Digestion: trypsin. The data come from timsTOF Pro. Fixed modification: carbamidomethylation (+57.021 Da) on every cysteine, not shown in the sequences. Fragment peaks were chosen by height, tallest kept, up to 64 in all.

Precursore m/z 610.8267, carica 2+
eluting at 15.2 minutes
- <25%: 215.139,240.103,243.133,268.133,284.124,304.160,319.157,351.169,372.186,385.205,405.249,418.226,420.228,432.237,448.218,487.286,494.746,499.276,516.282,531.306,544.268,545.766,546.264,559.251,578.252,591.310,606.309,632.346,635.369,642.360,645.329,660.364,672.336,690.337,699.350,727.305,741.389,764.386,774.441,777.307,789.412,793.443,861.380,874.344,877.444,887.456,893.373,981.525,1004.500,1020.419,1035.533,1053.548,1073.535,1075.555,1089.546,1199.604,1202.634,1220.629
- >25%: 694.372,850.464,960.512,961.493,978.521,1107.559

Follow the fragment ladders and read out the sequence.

The precursor sits at m/z 610.8267 with charge 2+, so the neutral mass is 1219.639 Da.

In the y series, reading runs from the C-terminus and begins at water plus a proton (19.018):
y? 319.157: +300.139 = a gap (could be H + Y, or N + W, in either order)
y? 418.226: +99.069 = V
y? 531.306: +113.080 = L/I
y? 694.372: +163.066 = Y
y? 793.443: +99.071 = V
y? 850.464: +57.021 = G
y? 978.521: +128.057 = Q
y? 1107.559: +129.038 = E
Interval from the last y ion to the full peptide (MH+): 113.09 = L/I

b ions in order from the N-terminus, measured from a proton (1.007):
b2 243.133: +242.126 = a gap (could be E + L/I, or K + N, in either order)
b? 690.337: +447.204 = a gap, not read here

Together the steps give LEQGVYLV<gap 300.139>, with each open stretch written as its mass. Read L as L or I.

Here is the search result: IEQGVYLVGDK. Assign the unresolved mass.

Gap 300.139 -> GDK (300.143)
The whole peptide comes to 1219.645 Da, against 1219.639 measured.

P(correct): 99%
What each peak is: 319.157 is y3; 418.226 is y4; 531.306 is y5; 694.372 is y6; 793.443 is y7; 850.464 is y8; 978.521 is y9; 1107.559 is y10; 243.133 is b2; 690.337 is b6; 960.512 is y9-H2O; 961.493 is y9-NH3; 1089.546 is y10-H2O; 545.766 is y10-NH3++; 672.336 is b6-H2O; 215.139 is a2; 385.205 is internal LVGD; 448.218 is internal QGVY